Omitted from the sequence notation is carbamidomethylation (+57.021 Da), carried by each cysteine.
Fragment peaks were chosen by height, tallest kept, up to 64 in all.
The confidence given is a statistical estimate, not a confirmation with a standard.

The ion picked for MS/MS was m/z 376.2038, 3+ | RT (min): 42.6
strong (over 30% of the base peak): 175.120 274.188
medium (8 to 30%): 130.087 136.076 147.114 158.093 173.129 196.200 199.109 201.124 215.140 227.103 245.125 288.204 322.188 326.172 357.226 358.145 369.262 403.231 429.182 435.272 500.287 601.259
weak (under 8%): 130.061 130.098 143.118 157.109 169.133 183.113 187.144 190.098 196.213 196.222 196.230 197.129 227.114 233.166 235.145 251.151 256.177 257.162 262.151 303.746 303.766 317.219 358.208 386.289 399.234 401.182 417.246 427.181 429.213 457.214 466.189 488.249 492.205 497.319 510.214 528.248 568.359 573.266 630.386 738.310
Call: VPEMAVPEVR 0.99
Modified residues: none; Chemical formula: C49H83N13O15S; Theoretical neutral mass: 1125.5852 Da; Precursor error: +3.8 ppm; Intensity explained: 53%; Backbone bonds with an ion: 8 of 9; Protein: Periaxin (PRX, A0A3Q2I4C1); Species: Equus caballus; Neutral mass: 1125.590 Da; Order not shown by the fragments: V1-P2
Peak assignments: 175.12 y1, 274.19 y2, 500.29 y4, 227.10 int PE, 158.09 y1-NH3, 403.23 y3, 358.15 int PEM, 199.11 int PE-CO, 429.18 int PEMA, 326.17 b3, 197.13 b2, 256.18 y2-H2O, 169.13 a2, 457.21 b4, 528.25 b5, 157.11 y1-H2O, 257.16 y2-NH3

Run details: Organism of origin: Equus caballus. The protein sample was treated with trypsin for digestion. MS instrument: Q Exactive HF.